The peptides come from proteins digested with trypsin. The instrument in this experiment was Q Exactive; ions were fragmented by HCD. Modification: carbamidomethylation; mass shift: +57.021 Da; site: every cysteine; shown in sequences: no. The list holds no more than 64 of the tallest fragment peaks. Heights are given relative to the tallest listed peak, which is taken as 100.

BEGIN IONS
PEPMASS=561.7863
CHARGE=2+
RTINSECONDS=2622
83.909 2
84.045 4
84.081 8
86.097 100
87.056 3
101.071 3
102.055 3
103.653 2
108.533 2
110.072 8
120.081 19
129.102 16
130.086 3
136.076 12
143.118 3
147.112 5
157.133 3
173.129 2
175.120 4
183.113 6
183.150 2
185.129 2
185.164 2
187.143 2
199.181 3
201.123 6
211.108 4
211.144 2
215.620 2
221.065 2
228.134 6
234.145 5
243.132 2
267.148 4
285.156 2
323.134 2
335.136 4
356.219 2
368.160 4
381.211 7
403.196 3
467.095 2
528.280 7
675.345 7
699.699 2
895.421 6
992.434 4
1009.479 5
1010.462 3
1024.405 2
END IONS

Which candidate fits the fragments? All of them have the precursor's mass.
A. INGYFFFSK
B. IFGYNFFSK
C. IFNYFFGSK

A. Matches (b and y ions) = 9 for A, 6 for B and 3 for C.

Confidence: 99%
Labelled peaks: 147.112 y1, 234.145 y2, 381.211 y3, 528.280 y4, 675.345 y5, 895.421 y7, 1009.479 y8, 228.134 b2, 285.156 b3, 129.102 y1-18, 130.086 y1-17, 992.434 y8-17, 211.108 b2-17, 267.148 b3-18, 335.136 internal-NGY, 368.160 internal-GYF, 84.081 imm K-17, 86.097 imm L/I, 87.056 imm N, 120.081 imm F, 136.076 imm Y